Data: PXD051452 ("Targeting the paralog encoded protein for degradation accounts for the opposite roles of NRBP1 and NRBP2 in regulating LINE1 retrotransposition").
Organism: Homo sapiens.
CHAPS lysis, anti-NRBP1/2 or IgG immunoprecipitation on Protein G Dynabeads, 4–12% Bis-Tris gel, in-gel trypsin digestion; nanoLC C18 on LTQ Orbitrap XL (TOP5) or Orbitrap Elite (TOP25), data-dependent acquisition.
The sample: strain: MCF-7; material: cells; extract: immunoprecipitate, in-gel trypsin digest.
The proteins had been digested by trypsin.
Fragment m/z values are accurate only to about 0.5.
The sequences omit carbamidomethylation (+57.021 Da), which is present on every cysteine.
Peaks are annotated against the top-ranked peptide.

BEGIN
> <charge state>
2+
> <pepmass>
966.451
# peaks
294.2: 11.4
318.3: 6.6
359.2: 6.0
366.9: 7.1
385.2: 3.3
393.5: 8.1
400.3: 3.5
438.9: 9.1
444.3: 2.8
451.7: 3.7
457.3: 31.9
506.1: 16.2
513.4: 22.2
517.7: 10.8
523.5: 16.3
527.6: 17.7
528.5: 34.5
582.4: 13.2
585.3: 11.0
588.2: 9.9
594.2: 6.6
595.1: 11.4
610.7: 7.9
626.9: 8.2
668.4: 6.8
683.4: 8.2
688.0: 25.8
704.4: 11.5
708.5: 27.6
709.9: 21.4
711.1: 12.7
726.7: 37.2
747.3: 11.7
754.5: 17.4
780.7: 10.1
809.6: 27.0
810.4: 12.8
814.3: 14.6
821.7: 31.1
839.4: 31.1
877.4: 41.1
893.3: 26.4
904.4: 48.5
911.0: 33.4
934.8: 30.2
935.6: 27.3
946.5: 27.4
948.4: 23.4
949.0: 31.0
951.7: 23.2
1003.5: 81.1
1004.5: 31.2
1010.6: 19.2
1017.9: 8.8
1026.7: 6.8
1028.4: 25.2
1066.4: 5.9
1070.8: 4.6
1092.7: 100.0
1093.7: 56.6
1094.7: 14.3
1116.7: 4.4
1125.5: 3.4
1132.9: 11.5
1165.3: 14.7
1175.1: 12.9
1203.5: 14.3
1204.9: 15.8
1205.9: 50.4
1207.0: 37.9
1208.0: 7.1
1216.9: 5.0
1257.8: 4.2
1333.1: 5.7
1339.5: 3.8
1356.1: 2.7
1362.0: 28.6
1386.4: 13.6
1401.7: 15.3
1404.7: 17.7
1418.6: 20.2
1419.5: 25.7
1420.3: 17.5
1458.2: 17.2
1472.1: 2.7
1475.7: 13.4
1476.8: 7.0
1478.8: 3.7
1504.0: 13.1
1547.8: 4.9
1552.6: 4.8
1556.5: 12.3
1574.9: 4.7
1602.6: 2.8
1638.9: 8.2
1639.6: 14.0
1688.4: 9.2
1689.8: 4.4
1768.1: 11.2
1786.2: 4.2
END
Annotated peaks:
294.2,y2
400.3,b3
457.3,y3
513.4,b4
528.5,y4
582.4,b5-H2O
904.4,y7
1003.5,y8
1004.5,y8 iso1
1010.6,b9-H2O
1028.4,b9
1116.7,y9
1125.5,b10-NH3
1203.5,y10
1257.8,b11
1401.7,y12-H2O
1404.7,b12
1419.5,y12
1420.3,y12 iso1
1475.7,b13
1476.8,b13 iso1
1638.9,b14
Putative peptide: [Acetyl]-LEDLSESIVNDFAYM[Oxidation]K, more likely than not, 70%